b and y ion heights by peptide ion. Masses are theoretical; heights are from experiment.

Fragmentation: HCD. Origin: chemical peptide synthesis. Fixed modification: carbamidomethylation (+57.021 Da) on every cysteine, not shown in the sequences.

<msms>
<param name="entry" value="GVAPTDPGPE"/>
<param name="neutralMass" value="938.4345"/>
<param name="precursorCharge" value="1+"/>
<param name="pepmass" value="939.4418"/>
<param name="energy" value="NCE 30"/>
<mz_values>157.097 245.113 302.135 325.187 399.187 514.214 541.262 638.314 695.336 712.315 783.352</mz_values>
<intensity_values>20 260 120 20 999 120 30 20 50 280 160</intensity_values>
<ion>"b2" "y2" "y3" "b4" "y4" "y5" "b6" "b7" "b8" "y7" "y8"</ion>
</msms>

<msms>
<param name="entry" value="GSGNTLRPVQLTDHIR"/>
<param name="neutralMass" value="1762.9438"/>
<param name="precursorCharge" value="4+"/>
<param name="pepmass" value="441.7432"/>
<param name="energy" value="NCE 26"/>
<mz_values>145.061 175.119 213.135 288.203 316.125 321.172 377.714 412.239 425.262 449.933 483.616 491.277 521.630 539.804 540.289 540.637 562.315 617.854 641.337 674.396 724.920 754.421 882.479</mz_values>
<intensity_values>650 169 156 108 36 205 169 120 325 265 457 48 397 253 578 999 169 265 939 457 638 566 156</intensity_values>
<ion>"b2" "y1" "y3++" "y2" "b4" "y5++" "y6++" "y10+++" "y3" "y11+++" "y12+++" "y8++" "y13+++" "y9++" "y4" "y14+++" "b11++" "y10++" "y5" "y11++" "y12++" "y6" "y7"</ion>
</msms>

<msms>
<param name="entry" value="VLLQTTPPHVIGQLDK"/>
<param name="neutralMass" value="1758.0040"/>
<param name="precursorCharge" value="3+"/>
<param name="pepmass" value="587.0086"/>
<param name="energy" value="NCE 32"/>
<mz_values>147.113 213.160 262.140 326.244 375.224 455.261 503.788 552.314 560.304 602.838 653.362 673.388 717.391 772.456 773.933 830.475 909.515 1006.568 1103.621 1204.668 1305.716</mz_values>
<intensity_values>60 490 80 40 40 110 100 999 110 100 70 120 60 70 90 10 60 100 250 40 50</intensity_values>
<ion>"y1" "b2" "y2" "b3" "y3" "y8++" "y9++" "y10++" "y5" "y11++" "y12++" "y6" "y13++" "y7" "y14++" "y15++" "y8" "y9" "y10" "y11" "y12"</ion>
</msms>

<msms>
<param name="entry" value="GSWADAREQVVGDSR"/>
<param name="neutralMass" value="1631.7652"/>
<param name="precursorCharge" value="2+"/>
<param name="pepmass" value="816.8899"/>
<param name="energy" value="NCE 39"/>
<mz_values>175.119 262.151 331.140 377.178 434.199 533.268 558.791 632.336 744.342 760.395 873.385 889.437 1001.444 1100.512 1199.580 1371.629</mz_values>
<intensity_values>170 999 40 10 40 60 210 30 40 30 30 70 50 40 10 180</intensity_values>
<ion>"y1" "y2" "b3" "y3" "y4" "y5" "y10++" "y6" "b7" "y7" "b8" "y8" "b9" "b10" "b11" "b13"</ion>
</msms>

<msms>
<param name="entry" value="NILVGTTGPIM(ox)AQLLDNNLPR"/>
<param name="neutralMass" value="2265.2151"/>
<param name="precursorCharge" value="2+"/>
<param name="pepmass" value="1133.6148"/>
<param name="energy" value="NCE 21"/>
<mz_values>228.134 272.172 341.218 385.256 440.287 497.308 598.356 613.342 699.404 728.369 756.425 841.453 913.975 963.509 1020.051 1300.668 1510.805 1567.826 1668.874 1769.921 1881.974</mz_values>
<intensity_values>250 839 609 170 619 200 280 180 230 280 190 260 390 569 999 430 589 919 280 240 170</intensity_values>
<ion>"b2" "y2" "b3" "y3" "b4" "b5" "b6" "y5" "b7" "y6" "b8" "y7" "y17++" "y18++" "y19++" "y11" "y13" "y14" "y15" "y16" "b18"</ion>
</msms>

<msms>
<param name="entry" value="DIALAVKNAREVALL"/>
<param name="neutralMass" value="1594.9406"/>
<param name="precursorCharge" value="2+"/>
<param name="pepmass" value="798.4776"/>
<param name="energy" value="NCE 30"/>
<mz_values>229.118 245.186 300.155 413.239 484.277 526.814 556.843 583.345 591.336 592.362 640.870 648.904 676.388 684.422 700.435 732.930 740.964 771.472 885.515 1013.610 1052.621 1112.679 1183.716 1296.800 1351.769 1367.837</mz_values>
<intensity_values>411 88 999 382 411 118 29 176 88 88 176 176 353 294 59 294 118 88 323 470 88 353 441 88 59 59</intensity_values>
<ion>"b2" "y2" "b3" "b4" "b5" "b10++" "y10++" "b6" "b11++" "y11++" "b12++" "y12++" "b13++" "y13++" "y6" "b14++" "y14++" "y7" "y8" "y9" "b10" "y10" "y11" "y12" "b13" "y13"</ion>
</msms>

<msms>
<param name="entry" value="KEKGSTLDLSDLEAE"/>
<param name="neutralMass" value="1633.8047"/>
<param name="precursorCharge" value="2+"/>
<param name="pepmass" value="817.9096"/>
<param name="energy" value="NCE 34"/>
<mz_values>148.060 219.098 258.145 348.140 372.716 386.240 430.230 443.261 461.224 486.772 530.293 587.801 631.341 644.343 708.864 744.425 859.452 972.536 1059.568 1174.595 1287.679 1416.722</mz_values>
<intensity_values>729 719 70 70 10 130 220 50 20 160 210 999 90 140 200 250 370 210 100 390 110 60</intensity_values>
<ion>"y1" "y2" "b2" "y3" "b7++" "b3" "b8++" "b4" "y4" "b9++" "b5" "b11++" "b6" "b12++" "b13++" "b7" "b8" "b9" "b10" "b11" "b12" "b13"</ion>
</msms>

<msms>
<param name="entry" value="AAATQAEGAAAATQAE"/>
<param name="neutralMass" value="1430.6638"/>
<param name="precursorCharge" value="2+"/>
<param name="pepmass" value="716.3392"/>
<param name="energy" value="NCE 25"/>
<mz_values>143.081 148.060 214.119 219.098 315.166 347.156 443.225 448.204 514.262 519.241 590.278 643.305 661.315 700.326 732.352 771.363 789.374 842.400 913.437 918.416 984.474 989.453 1085.522 1117.512 1213.581</mz_values>
<intensity_values>190 410 150 999 250 380 639 450 460 220 270 559 240 280 70 729 170 689 629 100 480 60 130 50 80</intensity_values>
<ion>"b2" "y1" "b3" "y2" "b4" "y3" "b5" "y4" "b6" "y5" "y6" "b7" "y7" "b8" "y8" "b9" "y9" "b10" "b11" "y10" "b12" "y11" "b13" "y12" "b14"</ion>
</msms>